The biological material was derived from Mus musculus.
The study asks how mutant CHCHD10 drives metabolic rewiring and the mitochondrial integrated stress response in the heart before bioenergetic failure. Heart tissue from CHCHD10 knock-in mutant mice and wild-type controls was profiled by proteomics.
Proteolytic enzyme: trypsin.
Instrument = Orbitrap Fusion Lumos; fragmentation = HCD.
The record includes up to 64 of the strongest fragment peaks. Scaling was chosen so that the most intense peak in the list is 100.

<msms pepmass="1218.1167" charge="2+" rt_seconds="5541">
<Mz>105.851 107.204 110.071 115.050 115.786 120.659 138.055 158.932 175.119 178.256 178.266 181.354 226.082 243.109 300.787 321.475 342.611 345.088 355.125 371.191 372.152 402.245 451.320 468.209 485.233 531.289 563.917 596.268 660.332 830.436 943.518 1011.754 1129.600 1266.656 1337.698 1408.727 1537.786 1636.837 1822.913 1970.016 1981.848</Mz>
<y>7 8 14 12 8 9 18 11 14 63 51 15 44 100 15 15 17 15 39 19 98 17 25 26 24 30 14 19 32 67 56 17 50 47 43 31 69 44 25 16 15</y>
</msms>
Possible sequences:
#1 NQELQWVEAAHWIGLEENLR: 99%
Molecular formula: C109H163N31O33
Theoretical neutral mass: 2434.2030 Da
Intensity explained: 72%
Protein's organism: Mus musculus
Neutral mass: 2434.219 Da
Residues the ladder does not order: N1-Q2, G14-L15, N18-L19
Matched peaks: b2 = 243.11, b3 = 372.15, y13 = 1537.79, y7 = 830.44, y8 = 943.52, y9 = 1129.60, y10 = 1266.66, b2-17 = 226.08, y14 = 1636.84, y11 = 1337.70, b3-17 = 355.13, y5 = 660.33, y12 = 1408.73, y4 = 531.29, b4-17 = 468.21, y15 = 1822.91, b4 = 485.23, internal-QEL = 371.19, b5-17 = 596.27, y3 = 402.25, imm. H = 110.07, y1 = 175.12